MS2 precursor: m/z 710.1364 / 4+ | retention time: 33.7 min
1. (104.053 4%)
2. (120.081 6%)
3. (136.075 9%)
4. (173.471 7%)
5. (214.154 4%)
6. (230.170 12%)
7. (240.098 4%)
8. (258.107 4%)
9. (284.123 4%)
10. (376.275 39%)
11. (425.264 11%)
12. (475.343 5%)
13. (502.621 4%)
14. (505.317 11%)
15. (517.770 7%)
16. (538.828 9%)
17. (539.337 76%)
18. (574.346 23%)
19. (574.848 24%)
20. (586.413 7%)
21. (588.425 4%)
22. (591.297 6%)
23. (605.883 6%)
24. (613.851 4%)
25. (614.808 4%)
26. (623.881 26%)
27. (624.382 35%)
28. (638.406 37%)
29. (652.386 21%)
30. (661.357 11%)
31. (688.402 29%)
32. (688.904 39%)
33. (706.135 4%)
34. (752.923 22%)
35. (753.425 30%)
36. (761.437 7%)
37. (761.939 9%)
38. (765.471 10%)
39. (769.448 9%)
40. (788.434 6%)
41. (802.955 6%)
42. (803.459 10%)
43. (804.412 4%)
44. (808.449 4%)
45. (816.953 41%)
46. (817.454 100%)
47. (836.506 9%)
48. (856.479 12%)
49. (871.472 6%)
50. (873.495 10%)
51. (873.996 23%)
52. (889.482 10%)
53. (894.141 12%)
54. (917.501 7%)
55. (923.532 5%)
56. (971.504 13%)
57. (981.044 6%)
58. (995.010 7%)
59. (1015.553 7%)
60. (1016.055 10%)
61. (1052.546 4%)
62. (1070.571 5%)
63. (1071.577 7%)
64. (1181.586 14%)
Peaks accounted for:
376.275 y1 +K[+229.1629]
539.337 y2 +Y
638.406 y3 +V
769.448 y4 +M
856.479 y5 +S
995.010 y16^2
425.264 b3^2 +[+229.1629]-FK[+229.1629]D
538.828 b6^2 +AGV
574.346 b7^2 +A
623.881 b8^2 +V
688.402 b9^2 +E
752.923 b10^2 +E
816.953 b11^2 +Q
873.495 b12^2 +I
240.098 int. EQ-H2O
258.107 int. EQ
104.053 M immonium
120.081 F immonium
136.075 Y immonium
230.170 tag ion
574.848 b7^2 13C
624.382 b8^2 13C
688.904 b9^2 13C
753.425 b10^2 13C
Top hit: [+229.1629]-FK[+229.1629]DAGVAVEEQIVDSMVYK[+229.1629] and a sodium ion in place of a proton (+21.982 Da), position not fixed by the fragments
Confidence: highly likely, 90%
From protein: homoisocitrate dehydrogenase (CTHT_0055150, G0SBX6) | Location: 218-236 | Organism: Chaetomium thermophilum | Precursor neutral mass: 2836.516 Da

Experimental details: Origin (species): Thermochaetoides thermophila. Conditions of this sample: strain: CGMCC 3.17990; material: mycelium; medium: CCM medium; time: 3 days growth; temperature: 30, 50 and 55 °C mixed in one TMT set; fraction: 2. The digest was prepared with trypsin. Instrument and fragmentation method: Q Exactive Plus, HCD.